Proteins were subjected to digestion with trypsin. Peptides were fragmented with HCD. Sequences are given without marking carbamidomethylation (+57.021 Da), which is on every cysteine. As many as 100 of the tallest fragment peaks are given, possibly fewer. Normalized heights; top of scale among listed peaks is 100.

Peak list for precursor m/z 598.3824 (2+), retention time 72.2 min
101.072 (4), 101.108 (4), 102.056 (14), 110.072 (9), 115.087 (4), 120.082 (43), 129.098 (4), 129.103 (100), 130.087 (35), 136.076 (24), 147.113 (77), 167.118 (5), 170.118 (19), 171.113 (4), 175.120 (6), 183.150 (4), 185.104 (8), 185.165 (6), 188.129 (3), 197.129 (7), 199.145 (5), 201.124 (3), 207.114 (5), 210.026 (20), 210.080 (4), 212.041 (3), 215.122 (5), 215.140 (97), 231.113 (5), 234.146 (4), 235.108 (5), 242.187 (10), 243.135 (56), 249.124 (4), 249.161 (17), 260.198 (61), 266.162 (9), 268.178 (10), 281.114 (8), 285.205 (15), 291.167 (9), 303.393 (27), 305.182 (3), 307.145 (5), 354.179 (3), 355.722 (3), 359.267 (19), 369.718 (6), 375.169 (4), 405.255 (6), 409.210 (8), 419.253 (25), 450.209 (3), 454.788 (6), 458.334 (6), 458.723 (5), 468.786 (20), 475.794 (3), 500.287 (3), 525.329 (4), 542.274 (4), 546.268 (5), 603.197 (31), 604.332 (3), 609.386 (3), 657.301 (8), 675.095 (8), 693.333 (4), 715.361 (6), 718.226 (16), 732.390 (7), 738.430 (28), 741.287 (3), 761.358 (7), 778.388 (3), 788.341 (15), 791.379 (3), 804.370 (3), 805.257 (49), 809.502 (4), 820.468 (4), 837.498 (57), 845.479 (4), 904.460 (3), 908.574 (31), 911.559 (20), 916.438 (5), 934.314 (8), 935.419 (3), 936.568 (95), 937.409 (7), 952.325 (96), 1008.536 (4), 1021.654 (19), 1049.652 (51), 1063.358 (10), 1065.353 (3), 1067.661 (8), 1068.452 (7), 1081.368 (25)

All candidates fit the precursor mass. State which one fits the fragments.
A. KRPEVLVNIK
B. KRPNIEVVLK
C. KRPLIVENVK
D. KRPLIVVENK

B, KRPNIEVVLK. b and y ions matched to peaks: 9 for A, 16 for B, 7 for C and 6 for D.

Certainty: 0.99
Labelled peaks:
147.113 y1
260.198 y2
359.267 y3
458.334 y4
911.559 y8
1067.661 y9
285.205 b2
609.386 b5
738.430 b6
369.718 b6++
837.498 b7
419.253 b7++
936.568 b8
468.786 b8++
1049.652 b9
525.329 b9++
129.103 y1-H2O
130.087 y1-NH3
242.187 y2-H2O
268.178 b2-NH3
820.468 b7-NH3
101.108 a1
809.502 a7
908.574 a8
1021.654 a9
102.056 E immonium